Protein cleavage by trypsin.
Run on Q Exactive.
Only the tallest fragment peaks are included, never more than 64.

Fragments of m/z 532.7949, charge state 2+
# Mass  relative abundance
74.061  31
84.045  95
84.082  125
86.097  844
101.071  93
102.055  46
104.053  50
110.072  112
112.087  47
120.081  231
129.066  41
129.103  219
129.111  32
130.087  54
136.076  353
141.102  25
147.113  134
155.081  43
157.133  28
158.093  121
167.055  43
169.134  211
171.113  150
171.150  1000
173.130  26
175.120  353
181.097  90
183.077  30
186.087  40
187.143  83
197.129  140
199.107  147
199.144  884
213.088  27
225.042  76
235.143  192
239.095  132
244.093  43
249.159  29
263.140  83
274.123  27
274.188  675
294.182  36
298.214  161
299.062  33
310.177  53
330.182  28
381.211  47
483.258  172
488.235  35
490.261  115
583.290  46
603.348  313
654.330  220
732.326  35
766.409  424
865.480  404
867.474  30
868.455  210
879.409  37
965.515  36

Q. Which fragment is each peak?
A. 86.097 immonium L/I | 136.076 immonium Y | 654.330 y6 | 129.103 y1-H2O | 169.134 a2 | 868.455 y8 | 483.258 y9++ | 197.129 b2 | 147.113 y1 | 84.082 immonium K-NH3 | 130.087 y1-NH3 | 310.177 y2 | 104.053 immonium M | 381.211 y3 | 583.290 y5 | 965.515 y9 | 74.061 immonium T | 274.123 internal AAM

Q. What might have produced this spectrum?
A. VPTIAAMAYK
Posterior probability: 99%

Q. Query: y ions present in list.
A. y1, y2, y3, y5, y6, y8 and y9.